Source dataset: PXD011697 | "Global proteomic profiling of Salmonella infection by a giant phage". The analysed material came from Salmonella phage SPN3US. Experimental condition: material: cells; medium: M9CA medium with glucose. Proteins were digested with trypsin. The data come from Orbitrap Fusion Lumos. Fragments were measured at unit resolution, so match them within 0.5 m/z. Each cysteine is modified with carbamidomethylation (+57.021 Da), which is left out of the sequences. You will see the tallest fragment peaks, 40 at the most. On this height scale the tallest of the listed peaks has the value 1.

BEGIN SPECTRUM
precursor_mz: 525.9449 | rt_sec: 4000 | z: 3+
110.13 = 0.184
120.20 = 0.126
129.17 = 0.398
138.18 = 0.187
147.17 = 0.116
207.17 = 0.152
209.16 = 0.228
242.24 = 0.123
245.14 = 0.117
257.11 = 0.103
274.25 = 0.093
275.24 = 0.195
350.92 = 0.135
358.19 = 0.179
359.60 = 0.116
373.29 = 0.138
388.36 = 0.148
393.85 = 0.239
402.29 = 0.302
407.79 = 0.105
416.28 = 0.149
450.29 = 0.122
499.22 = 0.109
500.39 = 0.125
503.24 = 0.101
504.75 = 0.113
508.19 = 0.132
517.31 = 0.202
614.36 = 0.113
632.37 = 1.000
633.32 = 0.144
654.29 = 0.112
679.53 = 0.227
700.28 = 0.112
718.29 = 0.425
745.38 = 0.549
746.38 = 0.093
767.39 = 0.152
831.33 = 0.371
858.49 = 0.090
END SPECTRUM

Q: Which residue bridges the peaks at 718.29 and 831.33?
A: A gap of 113.04 fits leucine or isoleucine (L/I), residue mass 113.08.

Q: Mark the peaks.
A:
ion	m/z
immonium H	110.13
immonium F	120.20
y1-H2O	129.17
y2++	138.18
y1	147.17
y2	275.24
b6++	359.60
y6++	373.29
y3	388.36
b7++	416.28
b4	503.24
y4	517.31
y5-H2O	614.36
y5	632.37
y5 iso1	633.32
y11++	679.53
b6-H2O	700.28
b6	718.29
y6	745.38
y6 iso1	746.38
b7	831.33
y7	858.49

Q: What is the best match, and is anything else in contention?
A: AM[+15.9949]HFTNLLDELKK
Confidence in the match: 0.99